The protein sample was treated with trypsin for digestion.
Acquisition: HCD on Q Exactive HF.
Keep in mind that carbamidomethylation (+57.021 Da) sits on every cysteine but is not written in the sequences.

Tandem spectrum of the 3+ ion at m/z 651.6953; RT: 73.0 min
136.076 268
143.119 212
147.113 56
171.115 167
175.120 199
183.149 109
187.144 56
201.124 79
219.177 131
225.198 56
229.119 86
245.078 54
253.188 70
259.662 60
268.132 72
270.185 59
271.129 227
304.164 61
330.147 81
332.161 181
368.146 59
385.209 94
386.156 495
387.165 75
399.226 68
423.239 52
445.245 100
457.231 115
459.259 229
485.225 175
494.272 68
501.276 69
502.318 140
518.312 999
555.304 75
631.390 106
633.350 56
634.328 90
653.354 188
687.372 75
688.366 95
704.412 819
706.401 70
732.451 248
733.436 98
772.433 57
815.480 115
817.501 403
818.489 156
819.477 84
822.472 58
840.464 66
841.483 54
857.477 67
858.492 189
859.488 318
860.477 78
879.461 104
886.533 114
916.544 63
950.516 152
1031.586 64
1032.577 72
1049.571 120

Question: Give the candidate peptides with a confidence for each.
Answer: GLVEK[Formyl]LTAYAM[Oxidation]TIPFVR
Assignment confidence: fairly high, 90%
Other contenders: none in contention

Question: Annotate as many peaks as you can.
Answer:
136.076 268 Imm-Y
143.119 212 a2
147.113 56 ?
171.115 167 b2
175.120 199 y1
183.149 109 ?
187.144 56 ?
201.124 79 ?
219.177 131 ?
225.198 56 ?
229.119 86 ?
245.078 54 ?
253.188 70 ?
259.662 60 y4^2
268.132 72 ?
270.185 59 b3
271.129 227 ?
304.164 61 ?
330.147 81 ?
332.161 181 ?
368.146 59 ?
385.209 94 int. VEK[Formyl]
386.156 495 ?
387.165 75 ?
399.226 68 b4
423.239 52 ?
445.245 100 ?
457.231 115 ?
459.259 229 ?
485.225 175 ?
494.272 68 ?
501.276 69 y4-NH3
502.318 140 ?
518.312 999 y4
555.304 75 b5
631.390 106 y5
633.350 56 ?
634.328 90 y11-H2O^2
653.354 188 ?
687.372 75 ?
688.366 95 ?
704.412 819 ?
706.401 70 ?
732.451 248 y6
733.436 98 ?
772.433 57 ?
815.480 115 y7-CH4SO
817.501 403 ?
818.489 156 ?
819.477 84 ?
822.472 58 b8-H2O
840.464 66 ?
841.483 54 ?
857.477 67 ?
858.492 189 ?
859.488 318 ?
860.477 78 ?
879.461 104 y7
886.533 114 ?
916.544 63 ?
950.516 152 y8
1031.586 64 ?
1032.577 72 ?
1049.571 120 ?